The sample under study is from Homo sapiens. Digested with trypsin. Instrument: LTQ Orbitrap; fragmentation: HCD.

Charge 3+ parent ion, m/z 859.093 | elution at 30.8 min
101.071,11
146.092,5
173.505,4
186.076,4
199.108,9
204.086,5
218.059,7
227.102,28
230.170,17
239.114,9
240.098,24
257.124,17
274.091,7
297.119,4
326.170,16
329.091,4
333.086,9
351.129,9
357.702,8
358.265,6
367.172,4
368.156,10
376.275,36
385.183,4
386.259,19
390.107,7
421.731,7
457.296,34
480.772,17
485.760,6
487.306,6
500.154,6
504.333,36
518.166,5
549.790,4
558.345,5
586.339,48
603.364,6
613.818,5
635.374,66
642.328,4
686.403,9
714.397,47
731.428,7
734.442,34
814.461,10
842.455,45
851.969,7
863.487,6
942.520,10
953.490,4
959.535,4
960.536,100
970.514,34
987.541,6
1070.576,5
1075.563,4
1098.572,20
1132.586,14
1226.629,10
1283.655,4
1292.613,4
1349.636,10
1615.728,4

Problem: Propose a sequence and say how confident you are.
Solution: (+229.16)-GVAEQQQQQGC(+57.02)GDPEVMQK(+229.16)
Match confidence: firm, 99%
Other possibilities: none close

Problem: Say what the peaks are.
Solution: 376.275: y1; 504.333: y2; 635.374: y3; 734.442: y4; 863.487: y5; 960.536: y6; 480.772: y6++; 1075.563: y7; 1132.586: y8; 1292.613: y9; 1349.636: y10; 386.259: b2; 457.296: b3; 586.339: b4; 714.397: b5; 842.455: b6; 970.514: b7; 1098.572: b8; 1226.629: b9; 1283.655: b10; 1615.728: b13; 487.306: y2-NH3; 942.520: y6-H2O; 953.490: b7-NH3; 358.265: a2; 558.345: a4; 686.403: a5; 814.461: a6; 1070.576: a8; 199.108: int. PE-CO; 218.059: int. GC(+57.02); 227.102: int. PE; 257.124: int. QQ; 326.170: int. PEV; 333.086: int. C(+57.02)GD; 385.183: int. QQQ; 390.107: int. GC(+57.02)GD; 101.071: imm(Q); 230.170: cleaved tag